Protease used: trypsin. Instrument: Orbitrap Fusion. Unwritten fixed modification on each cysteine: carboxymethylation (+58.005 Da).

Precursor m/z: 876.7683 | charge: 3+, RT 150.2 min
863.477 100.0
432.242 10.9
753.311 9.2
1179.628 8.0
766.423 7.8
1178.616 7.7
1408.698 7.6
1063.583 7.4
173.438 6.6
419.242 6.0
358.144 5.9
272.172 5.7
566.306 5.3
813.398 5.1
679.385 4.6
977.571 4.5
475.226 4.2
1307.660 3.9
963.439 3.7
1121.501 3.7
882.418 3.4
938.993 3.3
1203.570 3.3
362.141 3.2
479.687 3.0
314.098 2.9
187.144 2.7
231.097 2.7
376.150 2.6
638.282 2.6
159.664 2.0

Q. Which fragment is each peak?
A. 272.172: y2 +PR, 419.242: y3 +F, 566.306: y4 +F, 679.385: y5 +L, 766.423: y6 +S, 863.477: y7 +P, 432.242: y7^2+, 1063.583: y9 +SL, 1178.616: y10 +D, 1307.660: y11 +E, 1408.698: y12 +T, 376.150: b3 +ITC, 475.226: b4 +V, 638.282: b5 +Y, 753.311: b6 +D, 963.439: b8 +PL, 1121.501: b10 +GT, 358.144: b3-18, 187.144: a2, 231.097: int(TE), 1179.628: y10 isotope

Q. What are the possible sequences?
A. ITCVYDPLGTVTEDSLPSLFFPR
Confidence: near certain
Next best: none in contention

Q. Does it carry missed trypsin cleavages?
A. No, none.

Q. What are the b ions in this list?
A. b3, b4, b5, b6, b8 and b10.

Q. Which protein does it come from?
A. Olfactomedin-like domain-containing protein (A0A8D2CAA0), residues 341 to 363; the same sequence is also encoded elsewhere (other genes: 1).